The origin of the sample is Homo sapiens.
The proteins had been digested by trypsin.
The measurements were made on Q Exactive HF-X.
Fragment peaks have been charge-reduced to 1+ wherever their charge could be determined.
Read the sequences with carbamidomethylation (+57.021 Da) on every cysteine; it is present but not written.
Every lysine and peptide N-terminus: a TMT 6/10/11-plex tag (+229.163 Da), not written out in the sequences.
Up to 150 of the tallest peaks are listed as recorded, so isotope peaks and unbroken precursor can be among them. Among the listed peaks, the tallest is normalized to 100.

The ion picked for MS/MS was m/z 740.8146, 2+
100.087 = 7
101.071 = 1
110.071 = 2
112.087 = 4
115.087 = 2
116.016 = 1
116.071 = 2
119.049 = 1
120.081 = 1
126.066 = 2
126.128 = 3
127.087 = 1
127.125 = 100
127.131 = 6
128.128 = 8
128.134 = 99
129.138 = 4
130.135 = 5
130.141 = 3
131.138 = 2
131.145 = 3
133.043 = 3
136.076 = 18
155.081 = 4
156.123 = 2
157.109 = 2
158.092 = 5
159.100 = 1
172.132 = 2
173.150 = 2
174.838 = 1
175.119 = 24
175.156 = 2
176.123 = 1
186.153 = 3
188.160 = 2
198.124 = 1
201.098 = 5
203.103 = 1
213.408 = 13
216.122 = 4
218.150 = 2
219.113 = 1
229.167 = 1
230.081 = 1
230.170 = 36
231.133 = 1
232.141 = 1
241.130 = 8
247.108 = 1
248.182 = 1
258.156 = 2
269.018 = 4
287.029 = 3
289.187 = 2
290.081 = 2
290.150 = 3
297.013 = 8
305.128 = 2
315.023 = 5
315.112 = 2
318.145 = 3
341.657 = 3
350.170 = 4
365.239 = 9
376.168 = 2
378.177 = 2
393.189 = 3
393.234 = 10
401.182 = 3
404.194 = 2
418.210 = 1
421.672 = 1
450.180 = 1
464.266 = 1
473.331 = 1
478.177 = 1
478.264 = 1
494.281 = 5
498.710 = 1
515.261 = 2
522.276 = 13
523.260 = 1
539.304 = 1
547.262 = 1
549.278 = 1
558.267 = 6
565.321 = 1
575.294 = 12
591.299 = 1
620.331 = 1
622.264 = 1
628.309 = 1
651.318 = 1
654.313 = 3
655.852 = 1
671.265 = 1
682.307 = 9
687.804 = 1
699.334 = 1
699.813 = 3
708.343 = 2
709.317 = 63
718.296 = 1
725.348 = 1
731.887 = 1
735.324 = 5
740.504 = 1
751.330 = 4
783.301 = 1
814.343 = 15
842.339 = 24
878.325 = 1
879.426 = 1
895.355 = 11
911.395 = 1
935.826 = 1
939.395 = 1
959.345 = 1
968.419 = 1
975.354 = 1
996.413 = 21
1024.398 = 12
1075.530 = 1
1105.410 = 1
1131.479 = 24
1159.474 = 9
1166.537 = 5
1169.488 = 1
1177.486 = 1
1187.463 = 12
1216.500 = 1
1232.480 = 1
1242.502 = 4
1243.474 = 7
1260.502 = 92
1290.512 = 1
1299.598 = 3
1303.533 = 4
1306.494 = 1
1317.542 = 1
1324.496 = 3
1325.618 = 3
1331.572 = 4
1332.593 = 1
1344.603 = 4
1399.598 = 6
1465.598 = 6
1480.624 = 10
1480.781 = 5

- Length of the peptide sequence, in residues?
  Number of residues: 9.

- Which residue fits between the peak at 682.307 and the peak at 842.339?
  Gap: 160.032 | Match: cysteine (C) with carbamidomethylation | Residue mass: 160.031

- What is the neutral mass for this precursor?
  Evaluating 2 × (m/z − 1.00728) gives 1479.615 Da.

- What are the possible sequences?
  YECCPGYM[Oxidation]R
Confidence: confident

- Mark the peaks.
  175.119: y(1), 959.345: y(7), 393.234: b(1), 522.276: b(2), 682.307: b(3), 842.339: b(4), 939.395: b(5), 996.413: b(6), 1159.474: b(7), 157.109: y(1)-H2O, 158.092: y(1)-NH3, 258.156: y(2)-CH4SO, 305.128: y(2)-NH3, 575.294: y(5)-CH4SO, 622.264: y(5)-NH3, 735.324: y(6)-CH4SO, 895.355: y(7)-CH4SO, 1024.398: y(8)-CH4SO, 365.239: a(1), 494.281: a(2), 654.313: a(3), 814.343: a(4), 911.395: a(5), 968.419: a(6), 1131.479: a(7), 1480.624: p, 315.112: internal CPG, 318.145: internal PGY, 478.177: internal CPGY, 112.087: imm. R-NH3, 133.043: imm. C(cam), 136.076: imm. Y, 230.170: whole tag, 126.128: reporter ion, 127.125: reporter ion, 127.131: reporter ion, 128.128: reporter ion, 128.134: reporter ion, 129.138: reporter ion, 130.135: reporter ion, 130.141: reporter ion, 131.138: reporter ion, 131.145: reporter ion, 176.123: y(1) 13C

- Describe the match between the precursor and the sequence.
  Taking 740.8147 as the calculated m/z, the error equals -0.1 ppm.

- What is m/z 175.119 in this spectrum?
  m/z 175.119: y(1), the last residue (R), charge 1+.

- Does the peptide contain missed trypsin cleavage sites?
  There are none.